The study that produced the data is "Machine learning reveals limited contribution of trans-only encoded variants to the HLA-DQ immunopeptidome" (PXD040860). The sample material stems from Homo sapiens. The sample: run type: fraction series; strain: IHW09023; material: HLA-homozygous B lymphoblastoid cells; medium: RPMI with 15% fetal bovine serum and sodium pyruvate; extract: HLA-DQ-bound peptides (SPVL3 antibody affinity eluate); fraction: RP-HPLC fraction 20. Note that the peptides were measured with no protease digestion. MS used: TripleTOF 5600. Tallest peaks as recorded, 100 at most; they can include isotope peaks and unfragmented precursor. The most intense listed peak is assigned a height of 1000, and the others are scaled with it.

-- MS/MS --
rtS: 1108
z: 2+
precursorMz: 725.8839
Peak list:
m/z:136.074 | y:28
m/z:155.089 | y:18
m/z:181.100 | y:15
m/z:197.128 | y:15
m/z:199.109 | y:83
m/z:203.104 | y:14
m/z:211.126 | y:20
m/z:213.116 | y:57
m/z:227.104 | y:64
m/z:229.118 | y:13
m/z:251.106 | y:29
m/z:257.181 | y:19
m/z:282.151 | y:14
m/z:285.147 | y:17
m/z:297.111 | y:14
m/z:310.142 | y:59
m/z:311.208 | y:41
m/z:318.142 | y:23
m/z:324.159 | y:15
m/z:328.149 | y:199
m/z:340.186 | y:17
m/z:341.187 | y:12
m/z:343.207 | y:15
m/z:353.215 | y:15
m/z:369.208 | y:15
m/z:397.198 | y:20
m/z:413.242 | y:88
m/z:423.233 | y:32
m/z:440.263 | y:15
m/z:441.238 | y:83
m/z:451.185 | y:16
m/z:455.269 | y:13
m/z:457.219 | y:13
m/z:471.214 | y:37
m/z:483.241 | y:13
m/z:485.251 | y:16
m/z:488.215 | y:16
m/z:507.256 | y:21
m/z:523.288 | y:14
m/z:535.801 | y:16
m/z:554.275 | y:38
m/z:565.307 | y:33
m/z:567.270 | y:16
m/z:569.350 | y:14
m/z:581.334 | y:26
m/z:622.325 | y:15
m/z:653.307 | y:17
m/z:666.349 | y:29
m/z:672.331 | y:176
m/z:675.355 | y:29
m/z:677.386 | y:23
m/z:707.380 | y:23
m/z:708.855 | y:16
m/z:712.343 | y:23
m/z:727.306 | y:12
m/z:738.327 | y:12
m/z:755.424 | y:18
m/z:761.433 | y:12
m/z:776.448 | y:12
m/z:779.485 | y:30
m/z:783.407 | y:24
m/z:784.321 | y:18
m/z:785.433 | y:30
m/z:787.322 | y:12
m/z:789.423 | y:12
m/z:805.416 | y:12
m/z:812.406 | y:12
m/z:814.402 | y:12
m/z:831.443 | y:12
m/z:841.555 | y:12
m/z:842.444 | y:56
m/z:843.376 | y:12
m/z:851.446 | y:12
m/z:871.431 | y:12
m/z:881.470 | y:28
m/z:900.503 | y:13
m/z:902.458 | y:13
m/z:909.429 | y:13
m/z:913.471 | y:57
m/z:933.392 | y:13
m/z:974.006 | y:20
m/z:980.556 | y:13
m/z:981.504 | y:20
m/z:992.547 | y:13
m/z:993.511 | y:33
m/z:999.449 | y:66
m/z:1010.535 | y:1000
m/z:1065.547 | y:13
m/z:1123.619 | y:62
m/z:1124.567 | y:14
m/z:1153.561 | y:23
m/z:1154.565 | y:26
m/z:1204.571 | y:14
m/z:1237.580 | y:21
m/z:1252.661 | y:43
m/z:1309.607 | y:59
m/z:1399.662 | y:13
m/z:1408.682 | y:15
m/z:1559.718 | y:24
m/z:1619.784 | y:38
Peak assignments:
* 1010.535 = y10
* 328.149 = b3
* 672.331 = y6
* 413.242 = a4
* 199.109 = b2
* 441.238 = b4
* 227.104 = int PE
* 1123.619 = y11
* 310.142 = b3-H2O
* 913.471 = y9
* 842.444 = y8
* 1252.661 = y12
* 993.511 = y10-NH3
* 423.233 = b4-H2O
* 675.355 = y13++
* 666.349 = b7
* 340.186 = int PEI
* 181.100 = b2-H2O
* 523.288 = int PAGLPS
* 761.433 = b8-H2O
Ranked matches:
1. TPEIPAGLPSPRSE - 99%
Modified residues: none | Formula: C63H103N17O22 | Error: +4.7 ppm | Matched intensity: 58% | Cleavages seen: 8 of 13 | Protein match: Tumor necrosis factor ligand superfamily member 9 (TNFSF9, P41273) | Position in protein: 241-254 | Taxon: Homo sapiens | Precursor neutral mass: 1449.753 Da